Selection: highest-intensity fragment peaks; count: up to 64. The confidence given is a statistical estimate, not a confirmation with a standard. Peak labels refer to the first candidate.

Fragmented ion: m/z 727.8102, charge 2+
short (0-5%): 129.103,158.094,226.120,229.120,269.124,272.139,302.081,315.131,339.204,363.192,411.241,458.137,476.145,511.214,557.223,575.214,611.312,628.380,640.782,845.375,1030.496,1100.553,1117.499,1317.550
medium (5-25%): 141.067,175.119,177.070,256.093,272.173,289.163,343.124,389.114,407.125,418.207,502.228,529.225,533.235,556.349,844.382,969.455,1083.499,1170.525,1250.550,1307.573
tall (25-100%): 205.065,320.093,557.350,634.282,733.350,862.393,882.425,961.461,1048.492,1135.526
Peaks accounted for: y7+ at 862.393; y5+ at 634.282; y6+ at 733.350; y8+ at 961.461; y10+ at 1135.526; b2+ at 205.065; b3+ at 320.093; y9+ at 1048.492; y3+ at 418.207; y1+ at 175.119; y2+ at 289.163; y4+ at 533.235; b2-CH4SO+ at 141.067; y7-H2O+ at 844.382; b4+ at 407.125; b3-CH4SO+ at 256.093; y12+ at 1307.573; y11+ at 1250.550; b4-H2O+ at 389.114; b6-CH4SO+ at 529.225; a2+ at 177.070; b4-CH4SO+ at 343.124; b6-H2O+ at 575.214; y1-NH3+ at 158.094; y2-NH3+ at 272.139; internal VE at 229.120; b3-H2O+ at 302.081; b5-H2O+ at 476.145
Hits:
  M(+15.99)GDSSVEVTDENR, probability 99%
PTMs: oxidation on M1
Molecular formula: C55H91N17O27S
Calculated mass: 1453.5991 Da
Precursor mass error: +4.6 ppm
Matched intensity: 76%
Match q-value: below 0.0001
Order not shown by the fragments: none

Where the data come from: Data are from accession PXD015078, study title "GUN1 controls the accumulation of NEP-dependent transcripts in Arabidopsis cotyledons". The origin of the sample is Arabidopsis thaliana. Sample details: strain: Col-0; genotype: wild type; material: seedlings (cotyledons); treatment: none (no lincomycin); time: 6 days after sowing; extract: soluble protein fraction. Digestion of the proteins employed trypsin. Instrument of acquisition: Q Exactive.